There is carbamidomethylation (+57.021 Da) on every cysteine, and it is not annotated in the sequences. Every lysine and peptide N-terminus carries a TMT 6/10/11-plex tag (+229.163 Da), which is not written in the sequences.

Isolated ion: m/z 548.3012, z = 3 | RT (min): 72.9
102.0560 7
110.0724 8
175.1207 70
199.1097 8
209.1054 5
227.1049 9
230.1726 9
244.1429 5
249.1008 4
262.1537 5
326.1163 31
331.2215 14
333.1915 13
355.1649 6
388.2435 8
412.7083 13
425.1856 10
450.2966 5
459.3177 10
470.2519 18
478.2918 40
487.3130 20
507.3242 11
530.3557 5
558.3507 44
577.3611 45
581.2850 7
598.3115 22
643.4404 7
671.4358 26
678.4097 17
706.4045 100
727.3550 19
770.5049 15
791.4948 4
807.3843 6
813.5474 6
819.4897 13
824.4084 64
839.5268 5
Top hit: TFVEIPEQHASR - 99%
Mods: only the fixed ones | Theoretical neutral mass: 1641.8678 Da | Precursor error: +8.5 ppm | Share of listed intensity explained: 72% | Bond coverage: 11 of 11 | Protein match: ATP-dependent RNA helicase CshA (Dhaf_3118, B8G080) | Location: 496-507 | Taxon: Desulfitobacterium hafniense | Observed mass: 1641.882 Da | Cleavage: one end was not made by the enzyme | Order taken from the database: none
Peak labels: [(102.06, "immonium E"), (110.07, "immonium H"), (175.12, "y1+"), (199.11, "int(PE-CO)"), (209.11, "int(HA)"), (227.10, "int(PE)"), (230.17, "tag ion"), (244.14, "y2-H2O+"), (262.15, "y2+"), (331.22, "b1+"), (333.19, "y3+"), (355.16, "int(PEQ)"), (412.71, "y7++"), (450.30, "a2+"), (470.25, "y4+"), (478.29, "b2+"), (577.36, "b3+"), (581.29, "y5-NH3+"), (598.31, "y5+"), (678.41, "a4+"), (706.40, "b4+"), (727.36, "y6+"), (791.49, "a5+"), (807.38, "y7-NH3+"), (819.49, "b5+"), (824.41, "y7+")]

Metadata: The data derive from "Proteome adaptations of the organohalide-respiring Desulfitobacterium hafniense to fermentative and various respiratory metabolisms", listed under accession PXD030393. This sample is of Desulfitobacterium hafniense DCB-2 origin. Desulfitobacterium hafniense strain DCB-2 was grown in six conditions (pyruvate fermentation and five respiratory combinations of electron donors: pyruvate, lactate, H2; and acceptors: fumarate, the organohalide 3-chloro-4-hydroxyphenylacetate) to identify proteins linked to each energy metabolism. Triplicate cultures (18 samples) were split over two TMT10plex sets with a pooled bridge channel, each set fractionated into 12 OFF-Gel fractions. Experimental condition: strain: DCB-2; material: cells; extract: OFF-Gel peptide fraction; fraction: 05. The peptides result from digestion with trypsin. The spectra come from Orbitrap Fusion Lumos, and fragmentation was by HCD.